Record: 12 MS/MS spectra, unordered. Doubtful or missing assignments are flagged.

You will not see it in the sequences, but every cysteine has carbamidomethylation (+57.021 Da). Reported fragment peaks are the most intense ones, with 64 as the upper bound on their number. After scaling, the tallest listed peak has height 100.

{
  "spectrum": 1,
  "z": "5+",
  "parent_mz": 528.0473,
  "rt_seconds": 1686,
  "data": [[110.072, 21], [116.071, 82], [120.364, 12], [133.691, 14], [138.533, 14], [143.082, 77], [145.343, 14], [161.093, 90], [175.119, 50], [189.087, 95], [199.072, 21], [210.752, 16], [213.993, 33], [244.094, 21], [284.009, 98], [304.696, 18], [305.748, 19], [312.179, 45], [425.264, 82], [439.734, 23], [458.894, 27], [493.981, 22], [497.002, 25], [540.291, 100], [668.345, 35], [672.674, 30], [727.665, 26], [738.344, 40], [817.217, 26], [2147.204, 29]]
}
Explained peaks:
  175.12 y(1) +R
  312.18 y(2) +H
  425.26 y(3) +L
  540.29 y(4) +D
  668.35 y(5) +Q
  189.09 b(2) +ST
  161.09 a(2)
  244.09 internal QD
  110.07 imm. H
Match: STSEESHDEDEIRPVQQQDLHR with an M+1 precursor, probability 0.90
Modified residues: none
Chemical formula: C106H167N35O44
Bond coverage: 6 of 21
Observed mass: 2635.200 Da (M+1 peak)

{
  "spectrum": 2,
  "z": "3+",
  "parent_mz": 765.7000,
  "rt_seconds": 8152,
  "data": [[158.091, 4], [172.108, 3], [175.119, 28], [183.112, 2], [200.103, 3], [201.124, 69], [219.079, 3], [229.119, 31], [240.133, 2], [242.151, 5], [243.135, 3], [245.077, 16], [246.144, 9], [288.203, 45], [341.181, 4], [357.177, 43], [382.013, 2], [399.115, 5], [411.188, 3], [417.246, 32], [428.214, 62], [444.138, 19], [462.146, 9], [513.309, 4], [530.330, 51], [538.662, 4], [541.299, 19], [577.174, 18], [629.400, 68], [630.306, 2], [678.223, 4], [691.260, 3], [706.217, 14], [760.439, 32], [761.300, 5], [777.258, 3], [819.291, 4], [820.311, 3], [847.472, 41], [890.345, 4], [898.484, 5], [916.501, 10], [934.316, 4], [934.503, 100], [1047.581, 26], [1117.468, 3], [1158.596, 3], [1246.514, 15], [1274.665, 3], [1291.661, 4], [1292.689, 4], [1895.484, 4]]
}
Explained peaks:
  175.12 y(1) +R
  288.20 y(2) +L
  417.25 y(3) +E
  530.33 y(4) +L
  629.40 y(5) +V
  760.44 y(6) +M
  847.47 y(7) +S
  934.50 y(8) +S
  1047.58 y(9) +L
  1291.66 y(11) +DE
  242.15 b(2) +LQ
  158.09 y(1)-17
  513.31 y(4)-17
  916.50 y(8)-18
  172.11 internal QA-28
  183.11 internal IS-18
  200.10 internal QA
  201.12 internal IS
  219.08 internal SM
  243.14 internal EL
  245.08 internal DE
Match: LQAICGISCDELSSMVLELR with an M+1 precursor, probability 0.50; alternatively LQ[+0.9840]AICGISCDELSSMVLELR, probability 0.40
Either deamidation, or the instrument picked a heavier isotope.
Observed mass: 2294.078 Da (M+1 peak)

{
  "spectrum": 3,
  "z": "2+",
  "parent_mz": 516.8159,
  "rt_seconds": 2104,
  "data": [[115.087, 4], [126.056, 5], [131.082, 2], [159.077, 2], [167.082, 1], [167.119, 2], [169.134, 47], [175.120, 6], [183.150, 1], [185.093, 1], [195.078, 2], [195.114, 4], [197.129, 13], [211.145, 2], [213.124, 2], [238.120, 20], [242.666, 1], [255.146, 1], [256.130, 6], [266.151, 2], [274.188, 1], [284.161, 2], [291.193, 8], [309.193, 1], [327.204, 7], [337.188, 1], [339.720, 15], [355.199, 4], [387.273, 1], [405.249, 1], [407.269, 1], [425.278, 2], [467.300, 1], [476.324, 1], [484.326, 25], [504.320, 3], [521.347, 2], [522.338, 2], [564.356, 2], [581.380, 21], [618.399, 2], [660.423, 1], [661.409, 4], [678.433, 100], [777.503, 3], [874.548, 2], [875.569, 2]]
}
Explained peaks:
  175.12 y(1) +R
  274.19 y(2) +V
  387.27 y(3) +L
  484.33 y(4) +P
  581.38 y(5) +P
  291.19 y(5)^2+
  678.43 y(6) +P
  339.72 y(6)^2+
  777.50 y(7) +V
  874.55 y(8) +P
  159.08 b(2) +AS
  256.13 b(3) +P
  355.20 b(4) +V
  467.30 y(4)-17
  564.36 y(5)-17
  661.41 y(6)-17
  238.12 b(3)-18
  337.19 b(4)-18
  131.08 a(2)
  327.20 a(4)
  167.08 internal SP-18
  167.12 internal PP-28
  169.13 internal PV-28
  183.15 internal PL-28
  185.09 internal SP
  195.11 internal PP
  197.13 internal PV
  211.15 internal PL
  266.15 internal SPV-18
  284.16 internal SPV
  405.25 internal PPPL
  407.27 internal PPLV
  504.32 internal PPPLV
Match: ASPVPPPLVR, probability 0.99
Modified residues: none
Chemical formula: C48H81N13O12
Bond coverage: 8 of 9
Observed mass: 1031.617 Da

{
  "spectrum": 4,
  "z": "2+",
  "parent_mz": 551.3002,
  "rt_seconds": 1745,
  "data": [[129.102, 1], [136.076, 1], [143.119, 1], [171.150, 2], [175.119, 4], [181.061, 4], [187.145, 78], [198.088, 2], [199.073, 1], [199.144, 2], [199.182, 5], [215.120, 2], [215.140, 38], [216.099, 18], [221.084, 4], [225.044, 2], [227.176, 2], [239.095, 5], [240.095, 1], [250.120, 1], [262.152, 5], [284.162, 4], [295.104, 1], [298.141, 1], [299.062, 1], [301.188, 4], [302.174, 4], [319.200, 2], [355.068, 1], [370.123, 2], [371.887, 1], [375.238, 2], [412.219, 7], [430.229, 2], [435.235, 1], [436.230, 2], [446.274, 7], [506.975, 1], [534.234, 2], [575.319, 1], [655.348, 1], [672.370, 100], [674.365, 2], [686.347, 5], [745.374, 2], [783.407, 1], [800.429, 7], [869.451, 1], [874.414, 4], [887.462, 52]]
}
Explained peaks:
  175.12 y(1) +R
  262.15 y(2) +S
  375.24 y(3) +L
  446.27 y(4) +A
  575.32 y(5) +E
  672.37 y(6) +P
  800.43 y(7) +Q
  887.46 y(8) +S
  215.14 b(2) +TL
  302.17 b(3) +S
  430.23 b(4) +Q
  655.35 y(6)-17
  783.41 y(7)-17
  869.45 y(8)-18
  284.16 b(3)-18
  412.22 b(4)-18
  187.15 a(2)
  198.09 internal SQ-18
  216.10 internal SQ
  298.14 internal PEA
Match: TLSQPEALSR, probability 0.99
Modified residues: none
Chemical formula: C46H80N14O17
Bond coverage: 8 of 9
Observed mass: 1100.586 Da

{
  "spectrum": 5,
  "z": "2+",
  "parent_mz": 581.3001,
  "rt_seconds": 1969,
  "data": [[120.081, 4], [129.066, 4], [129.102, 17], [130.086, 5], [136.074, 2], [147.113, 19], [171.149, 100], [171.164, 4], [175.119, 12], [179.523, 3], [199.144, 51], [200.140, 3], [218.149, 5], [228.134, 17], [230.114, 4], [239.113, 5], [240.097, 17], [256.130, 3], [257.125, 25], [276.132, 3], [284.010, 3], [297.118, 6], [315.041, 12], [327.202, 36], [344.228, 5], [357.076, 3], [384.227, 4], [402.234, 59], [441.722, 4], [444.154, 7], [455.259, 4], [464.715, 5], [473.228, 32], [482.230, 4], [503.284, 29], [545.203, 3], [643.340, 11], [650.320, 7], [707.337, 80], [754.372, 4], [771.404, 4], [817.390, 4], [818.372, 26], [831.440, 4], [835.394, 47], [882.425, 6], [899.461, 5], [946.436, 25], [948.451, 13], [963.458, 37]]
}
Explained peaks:
  147.11 y(1) +K
  218.15 y(2) +A
  402.23 y(4) +PS
  503.28 y(5) +T
  650.32 y(6) +M[+15.9949]
  707.34 y(7) +G
  835.39 y(8) +Q
  963.46 y(9) +Q
  482.23 y(9)^2+
  199.14 b(2) +VV
  327.20 b(3) +Q
  455.26 b(4) +Q
  129.10 y(1)-18
  130.09 y(1)-17
  200.14 y(2)-18
  384.23 y(4)-18
  643.34 y(7)-64
  771.40 y(8)-64
  817.39 y(8)-18
  818.37 y(8)-17
  899.46 y(9)-64
  946.44 y(9)-17
  473.23 y(9)-18^2+
  171.15 a(2)
  228.13 internal VQ
  256.13 internal PSA
  257.13 internal QQ
Match: VVQQGM[+15.9949]TPSAK, probability 0.99
Modified residues: oxidation on M6
Chemical formula: C48H84N14O17S
Bond coverage: 8 of 10
Observed mass: 1160.586 Da

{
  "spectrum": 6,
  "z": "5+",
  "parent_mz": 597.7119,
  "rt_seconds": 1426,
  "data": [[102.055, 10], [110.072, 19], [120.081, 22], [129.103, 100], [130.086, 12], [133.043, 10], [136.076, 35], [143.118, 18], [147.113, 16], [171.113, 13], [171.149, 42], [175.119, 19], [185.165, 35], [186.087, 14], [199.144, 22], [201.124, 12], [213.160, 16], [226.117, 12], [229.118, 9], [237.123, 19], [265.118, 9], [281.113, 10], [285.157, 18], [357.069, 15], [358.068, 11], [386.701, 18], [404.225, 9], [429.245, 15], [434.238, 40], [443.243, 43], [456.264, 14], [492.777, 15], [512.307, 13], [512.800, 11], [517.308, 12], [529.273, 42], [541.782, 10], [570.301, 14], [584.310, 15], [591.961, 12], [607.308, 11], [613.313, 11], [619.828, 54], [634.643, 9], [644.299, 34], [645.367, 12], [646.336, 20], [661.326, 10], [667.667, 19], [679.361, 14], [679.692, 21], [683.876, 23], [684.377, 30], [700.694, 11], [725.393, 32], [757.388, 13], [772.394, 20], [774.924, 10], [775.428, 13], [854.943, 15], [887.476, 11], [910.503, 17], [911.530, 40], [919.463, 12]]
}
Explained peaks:
  541.78 y(9)^2+
  619.83 y(11)^2+ +GV
  683.88 y(12)^2+ +K
  757.39 y(13)^2+ +M[+15.9949]
  634.64 y(16)^3+ +ECV
  667.67 y(17)^3+ +V
  700.69 y(18)^3+ +V
  529.27 b(4)
  644.30 b(5) +D
  772.39 b(6) +K
  386.70 b(6)^2+
  443.24 b(7)^2+ +L
  492.78 b(8)^2+ +V
  775.43 y(6)-18
  725.39 y(13)-64^2+
  434.24 b(7)-18^2+
  102.06 imm. E
  133.04 imm. C(cam)
  136.08 imm. Y
  684.38 y(12)^2+ 13C
Match: KREDDKLVVECVM[+15.9949]KGVTSTRVYERA, probability 0.90
Modified residues: oxidation on M13
Chemical formula: C125H214N38O42S2
Bond coverage: 10 of 24
Observed mass: 2983.523 Da

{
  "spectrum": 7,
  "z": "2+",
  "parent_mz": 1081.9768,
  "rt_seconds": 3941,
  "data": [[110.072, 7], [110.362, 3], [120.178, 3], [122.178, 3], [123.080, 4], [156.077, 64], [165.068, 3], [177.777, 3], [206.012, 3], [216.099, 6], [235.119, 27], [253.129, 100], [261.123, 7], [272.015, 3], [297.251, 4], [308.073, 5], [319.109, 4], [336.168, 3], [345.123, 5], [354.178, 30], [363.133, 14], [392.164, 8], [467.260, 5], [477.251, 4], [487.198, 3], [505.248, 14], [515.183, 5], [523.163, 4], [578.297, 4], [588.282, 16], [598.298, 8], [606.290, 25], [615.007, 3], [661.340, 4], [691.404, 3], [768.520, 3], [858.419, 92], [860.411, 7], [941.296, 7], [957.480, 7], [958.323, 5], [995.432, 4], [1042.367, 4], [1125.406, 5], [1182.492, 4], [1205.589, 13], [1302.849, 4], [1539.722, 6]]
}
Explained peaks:
  156.08 y(1) +H
  253.13 y(2) +P
  354.18 y(3) +T
  467.26 y(4) +I
  598.30 y(5) +M
  858.42 y(7) +PY
  957.48 y(8) +V
  1205.59 y(10) +TF
  1539.72 y(13) +GNY
  216.10 b(2) +NT
  363.13 b(3) +M[+15.9949]
  523.16 b(4) +C
  958.32 b(8)
  235.12 y(2)-18
  336.17 y(3)-18
  345.12 b(3)-18
  941.30 b(8)-17
  1042.37 b(9)-17
  261.12 internal PY
  308.07 internal M[+15.9949]C
  319.11 internal CTG
  392.16 internal PYM
  505.25 internal PYMI
  606.29 internal PYMIT
  110.07 imm. H
Match: NTM[+15.9949]CTGNYTFVPYMITPH, probability 0.99
Modified residues: oxidation on M3
Chemical formula: C95H139N23O29S3
Bond coverage: 12 of 17
Observed mass: 2161.939 Da

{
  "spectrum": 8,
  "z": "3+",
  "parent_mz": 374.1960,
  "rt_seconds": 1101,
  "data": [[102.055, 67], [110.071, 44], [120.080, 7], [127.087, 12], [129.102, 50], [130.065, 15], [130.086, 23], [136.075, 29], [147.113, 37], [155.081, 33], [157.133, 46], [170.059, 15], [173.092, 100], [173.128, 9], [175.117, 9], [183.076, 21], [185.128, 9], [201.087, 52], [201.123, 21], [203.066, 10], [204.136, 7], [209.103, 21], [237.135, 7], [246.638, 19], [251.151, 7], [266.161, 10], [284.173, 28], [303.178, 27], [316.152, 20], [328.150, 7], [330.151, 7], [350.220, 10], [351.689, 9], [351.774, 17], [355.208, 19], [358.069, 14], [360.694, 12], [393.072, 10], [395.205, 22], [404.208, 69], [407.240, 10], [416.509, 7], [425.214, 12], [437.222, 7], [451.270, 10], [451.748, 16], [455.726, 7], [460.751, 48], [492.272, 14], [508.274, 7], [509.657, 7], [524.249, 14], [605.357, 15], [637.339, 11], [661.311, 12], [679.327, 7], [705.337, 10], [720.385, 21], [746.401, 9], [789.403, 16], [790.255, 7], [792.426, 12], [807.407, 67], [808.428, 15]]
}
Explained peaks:
  147.11 y(1) +K
  284.17 y(2) +H
  355.21 y(3) +A
  492.27 y(4) +H
  246.64 y(4)^2+
  605.36 y(5) +L
  303.18 y(5)^2+
  720.39 y(6) +D
  360.69 y(6)^2+
  807.41 y(7) +S
  404.21 y(7)^2+
  460.75 y(8)^2+ +L
  201.09 b(2) +[+42.0106]-SA
  129.10 y(1)-18
  130.09 y(1)-17
  266.16 y(2)-18
  351.69 y(6)-18^2+
  789.40 y(7)-18
  395.21 y(7)-18^2+
  451.75 y(8)-18^2+
  183.08 b(2)-18
  102.06 a(1)
  173.09 a(2)
  157.13 internal AL-28
  173.13 internal LS-28
  185.13 internal AL
  201.12 internal LS
  203.07 internal SD
  209.10 internal HA
  251.15 internal LH
  316.15 internal LSD
  110.07 imm. H
Match: [+42.0106]-SALSDLHAHK, probability 0.99
Modified residues: acetylation on the N-terminus
Chemical formula: C48H77N15O16
Bond coverage: 8 of 9
Observed mass: 1119.566 Da

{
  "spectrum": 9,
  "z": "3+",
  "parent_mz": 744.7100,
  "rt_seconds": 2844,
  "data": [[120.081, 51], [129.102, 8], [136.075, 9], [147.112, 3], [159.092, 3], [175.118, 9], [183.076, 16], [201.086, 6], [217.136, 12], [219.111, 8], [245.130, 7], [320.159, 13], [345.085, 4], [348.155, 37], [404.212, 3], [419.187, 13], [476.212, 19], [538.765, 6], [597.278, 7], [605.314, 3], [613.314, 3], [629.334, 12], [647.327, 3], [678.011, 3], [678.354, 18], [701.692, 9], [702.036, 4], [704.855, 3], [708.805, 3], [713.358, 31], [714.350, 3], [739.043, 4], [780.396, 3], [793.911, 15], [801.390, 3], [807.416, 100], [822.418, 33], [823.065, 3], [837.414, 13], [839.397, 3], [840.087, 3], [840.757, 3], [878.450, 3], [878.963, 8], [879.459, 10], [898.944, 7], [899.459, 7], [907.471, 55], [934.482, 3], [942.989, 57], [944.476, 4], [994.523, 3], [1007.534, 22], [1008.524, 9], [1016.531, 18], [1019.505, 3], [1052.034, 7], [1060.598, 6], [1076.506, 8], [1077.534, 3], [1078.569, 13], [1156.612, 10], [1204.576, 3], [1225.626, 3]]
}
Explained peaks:
  175.12 y(1) +R
  597.28 y(4) +QYM
  807.42 y(6) +PL
  404.21 y(6)^2+
  1019.51 y(8) +PD
  1076.51 y(9) +G
  538.77 y(9)^2+
  793.91 y(13)^2+
  822.42 y(14)^2+ +G
  878.96 y(15)^2+ +L
  907.47 y(16)^2+ +G
  942.99 y(17)^2+ +A
  1016.53 y(18)^2+ +F
  1052.03 y(19)^2+ +A
  201.09 b(2) +[+42.0106]-SA
  348.16 b(3) +F
  419.19 b(4) +A
  476.21 b(5) +G
  899.46 b(9)
  1156.61 b(11) +EK
  713.36 b(14)^2+ +GPD
  898.94 y(16)-17^2+
  934.48 y(17)-17^2+
  1007.53 y(18)-18^2+
  183.08 b(2)-18
  647.33 b(13)-17^2+
  704.86 b(14)-17^2+
  320.16 a(3)
  739.04 precursor-17^3+
  219.11 internal AF
  120.08 imm. F
  136.08 imm. Y
  879.46 y(15)^2+ 13C
Match: [+42.0106]-SAFAGLGPREKGPDPLQYMR, probability 0.99
Modified residues: acetylation on the N-terminus
Chemical formula: C99H154N28O29S
Bond coverage: 13 of 19
Observed mass: 2231.108 Da

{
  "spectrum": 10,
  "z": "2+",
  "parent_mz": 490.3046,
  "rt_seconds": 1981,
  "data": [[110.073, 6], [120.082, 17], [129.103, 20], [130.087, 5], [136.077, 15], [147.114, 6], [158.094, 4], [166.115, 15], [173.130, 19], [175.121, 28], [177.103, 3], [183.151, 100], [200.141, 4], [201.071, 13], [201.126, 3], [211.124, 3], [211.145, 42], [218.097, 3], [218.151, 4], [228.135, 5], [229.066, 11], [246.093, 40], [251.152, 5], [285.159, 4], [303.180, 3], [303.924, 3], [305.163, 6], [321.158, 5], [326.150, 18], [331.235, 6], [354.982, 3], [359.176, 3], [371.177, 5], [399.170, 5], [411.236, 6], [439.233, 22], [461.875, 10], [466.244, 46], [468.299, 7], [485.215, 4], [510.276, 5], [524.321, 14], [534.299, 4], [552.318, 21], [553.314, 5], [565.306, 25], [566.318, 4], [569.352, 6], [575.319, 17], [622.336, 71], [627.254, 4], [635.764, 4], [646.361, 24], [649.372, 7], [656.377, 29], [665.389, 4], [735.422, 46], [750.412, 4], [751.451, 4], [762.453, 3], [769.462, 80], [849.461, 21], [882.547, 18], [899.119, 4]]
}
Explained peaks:
  147.11 y(1) +K
  218.15 y(2) +A
  331.24 y(3) +L
  468.30 y(4) +H
  656.38 y(6) +ST
  769.46 y(7) +I
  882.55 y(8) +I
  211.15 b(2) +PI
  649.37 b(6)
  762.45 b(7) +L
  129.10 y(1)-18
  130.09 y(1)-17
  200.14 y(2)-18
  201.13 y(2)-17
  552.32 y(5)-17
  751.45 y(7)-18
  183.15 a(2)
  326.15 internal STH
  439.23 internal ISTH
  110.07 imm. H
Match: PIISTHLAK, probability 0.99
Modified residues: none
Chemical formula: C45H78N12O12
Bond coverage: 7 of 8
Observed mass: 978.595 Da

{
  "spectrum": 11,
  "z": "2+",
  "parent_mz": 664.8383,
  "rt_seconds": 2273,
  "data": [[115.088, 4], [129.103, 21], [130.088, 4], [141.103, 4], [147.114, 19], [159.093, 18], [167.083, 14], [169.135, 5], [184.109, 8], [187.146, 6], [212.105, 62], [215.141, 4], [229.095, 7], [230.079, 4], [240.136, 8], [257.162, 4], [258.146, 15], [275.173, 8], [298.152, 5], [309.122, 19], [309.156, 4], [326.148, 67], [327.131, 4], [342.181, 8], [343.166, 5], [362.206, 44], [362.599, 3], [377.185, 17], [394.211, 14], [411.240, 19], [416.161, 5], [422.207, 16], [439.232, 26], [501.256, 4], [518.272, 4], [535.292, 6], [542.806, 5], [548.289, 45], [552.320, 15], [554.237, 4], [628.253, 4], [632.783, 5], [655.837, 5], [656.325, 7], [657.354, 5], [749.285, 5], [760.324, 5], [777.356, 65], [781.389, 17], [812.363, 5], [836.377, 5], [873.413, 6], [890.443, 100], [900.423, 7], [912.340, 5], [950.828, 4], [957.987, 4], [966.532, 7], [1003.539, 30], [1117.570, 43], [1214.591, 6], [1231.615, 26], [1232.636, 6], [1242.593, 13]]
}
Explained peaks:
  147.11 y(1) +K
  275.17 y(2) +Q
  362.21 y(3) +S
  548.29 y(4) +W
  777.36 y(6) +ND
  890.44 y(7) +L
  1117.57 y(9) +NL
  1231.62 y(10) +N
  212.11 b(2) +PN
  326.15 b(3) +N
  439.23 b(4) +L
  552.32 b(5) +L
  781.39 b(7) +ND
  129.10 y(1)-18
  130.09 y(1)-17
  257.16 y(2)-18
  258.15 y(2)-17
  760.32 y(6)-17
  873.41 y(7)-17
  1214.59 y(10)-17
  309.12 b(3)-17
  422.21 b(4)-17
  535.29 b(5)-17
  184.11 a(2)
  298.15 a(3)
  411.24 a(4)
  655.84 precursor-18^2+
  656.33 precursor-17^2+
  229.10 internal NN
  230.08 internal ND
  342.18 internal NNL
  343.17 internal LND
  416.16 internal NDW
  159.09 imm. W
Match: PNNLLNDWSQK, probability 0.99
Modified residues: none
Chemical formula: C58H89N17O19
Bond coverage: 9 of 10
Observed mass: 1327.662 Da

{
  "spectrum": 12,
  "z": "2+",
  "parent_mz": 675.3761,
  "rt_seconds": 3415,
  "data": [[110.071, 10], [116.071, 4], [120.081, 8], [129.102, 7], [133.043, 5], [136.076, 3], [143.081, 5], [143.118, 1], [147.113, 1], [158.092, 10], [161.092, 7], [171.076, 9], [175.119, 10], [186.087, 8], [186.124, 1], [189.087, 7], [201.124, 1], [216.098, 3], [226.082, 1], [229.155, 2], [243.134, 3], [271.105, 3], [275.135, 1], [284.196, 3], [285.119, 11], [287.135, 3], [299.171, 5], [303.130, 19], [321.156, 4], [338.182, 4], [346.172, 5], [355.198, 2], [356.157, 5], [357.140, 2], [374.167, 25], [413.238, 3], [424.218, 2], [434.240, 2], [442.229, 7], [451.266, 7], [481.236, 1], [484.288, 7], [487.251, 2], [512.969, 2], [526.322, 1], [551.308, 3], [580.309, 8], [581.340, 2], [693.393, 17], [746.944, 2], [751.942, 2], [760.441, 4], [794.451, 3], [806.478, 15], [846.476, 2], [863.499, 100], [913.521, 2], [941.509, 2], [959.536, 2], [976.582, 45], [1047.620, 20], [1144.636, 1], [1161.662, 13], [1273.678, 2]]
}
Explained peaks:
  175.12 y(1) +R
  338.18 y(2) +Y
  451.27 y(3) +L
  580.31 y(4) +E
  693.39 y(5) +L
  806.48 y(6) +L
  863.50 y(7) +G
  976.58 y(8) +L
  1047.62 y(9) +A
  1161.66 y(10) +N
  581.34 y(10)^2+
  189.09 b(2) +ST
  303.13 b(3) +N
  374.17 b(4) +A
  487.25 b(5) +L
  158.09 y(1)-17
  321.16 y(2)-17
  434.24 y(3)-17
  846.48 y(7)-17
  1144.64 y(10)-17
  171.08 b(2)-18
  285.12 b(3)-18
  356.16 b(4)-18
  357.14 b(4)-17
  161.09 a(2)
  275.14 a(3)
  346.17 a(4)
  186.09 internal NA
  216.10 internal TN
  243.13 internal LE
  284.20 internal LGL
  287.14 internal TNA
  299.17 internal NAL
  413.24 internal GLLE
  136.08 imm. Y
Match: STNALGLLELYR, probability 0.99
Modified residues: none
Chemical formula: C60H100N16O19
Bond coverage: 10 of 11
Observed mass: 1348.738 Da

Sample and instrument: Source species: Homo sapiens. Fragmentation type: HCD.